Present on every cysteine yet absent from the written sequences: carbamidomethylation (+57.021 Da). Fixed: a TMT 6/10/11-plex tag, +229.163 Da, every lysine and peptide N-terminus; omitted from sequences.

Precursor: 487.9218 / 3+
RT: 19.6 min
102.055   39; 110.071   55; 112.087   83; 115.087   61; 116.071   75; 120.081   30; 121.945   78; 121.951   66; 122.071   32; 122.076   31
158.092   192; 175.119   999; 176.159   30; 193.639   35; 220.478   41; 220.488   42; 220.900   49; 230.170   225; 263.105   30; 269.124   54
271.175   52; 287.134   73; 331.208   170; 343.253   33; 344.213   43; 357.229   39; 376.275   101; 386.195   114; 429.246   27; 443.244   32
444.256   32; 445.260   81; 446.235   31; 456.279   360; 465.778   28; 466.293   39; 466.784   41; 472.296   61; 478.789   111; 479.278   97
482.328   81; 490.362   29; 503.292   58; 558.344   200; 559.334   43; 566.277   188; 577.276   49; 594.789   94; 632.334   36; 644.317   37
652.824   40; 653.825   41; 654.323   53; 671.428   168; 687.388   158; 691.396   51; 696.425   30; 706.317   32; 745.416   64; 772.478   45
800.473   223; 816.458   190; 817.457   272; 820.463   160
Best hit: RIPCEMDGVR (prob. 0.99)
Modifications: only the fixed ones
Precursor error: +0.3 ppm
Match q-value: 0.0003
Protein: Type I-E CRISPR-associated endoribonuclease Cas2 (E8L03_03355, A0ABX6NDZ6)
Location: 76-85
Organism: Oceanidesulfovibrio marinus
Measured neutral mass: 1460.744 Da
Marked peaks: y1 at 175.119; y3 at 331.208; y4 at 446.235; y5 at 577.276; y6 at 706.317; b1++ at 193.639; b5++ at 443.244; b7++ at 566.277; b8++ at 594.789; b9++ at 644.317; y1-NH3 at 158.092; b2-NH3 at 482.328; immonium E at 102.055; immonium R-NH3 at 112.087; tag ion at 230.170

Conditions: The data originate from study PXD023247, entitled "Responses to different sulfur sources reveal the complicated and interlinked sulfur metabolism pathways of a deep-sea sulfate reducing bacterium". This sample is of Oceanidesulfovibrio marinus origin. Sample details: run type: fraction series; strain: CS1; material: cells. Digestion was done with trypsin. The spectra come from Q Exactive Plus, and fragmentation was by HCD.